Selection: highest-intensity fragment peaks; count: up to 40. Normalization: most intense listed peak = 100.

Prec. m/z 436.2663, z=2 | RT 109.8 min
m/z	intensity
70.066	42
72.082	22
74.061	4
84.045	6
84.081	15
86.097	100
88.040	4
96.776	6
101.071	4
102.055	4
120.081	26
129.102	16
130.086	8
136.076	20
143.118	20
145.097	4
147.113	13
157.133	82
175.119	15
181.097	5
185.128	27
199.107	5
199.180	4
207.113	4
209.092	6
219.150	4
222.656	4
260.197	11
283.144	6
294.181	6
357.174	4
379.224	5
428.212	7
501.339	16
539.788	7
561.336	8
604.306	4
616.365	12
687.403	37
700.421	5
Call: ALADAGLLK, firm
Precursor neutral mass: 870.518 Da
Peak identities: 147.113: y1, 260.197: y2, 501.339: y5, 616.365: y6, 687.403: y7, 185.128: b2, 129.102: y1-H2O, 130.086: y1-NH3, 157.133: a2, 357.174: int DAGL, 84.081: K-NH3 immonium, 86.097: L/I immonium, 88.040: D immonium

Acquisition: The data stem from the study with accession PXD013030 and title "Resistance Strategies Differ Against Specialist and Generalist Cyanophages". Sample conditions: organism: Synechococcus; treatment: cyanophage infection. Digestion protease: trypsin. MS2 spectra: HCD, acquired on Q Exactive.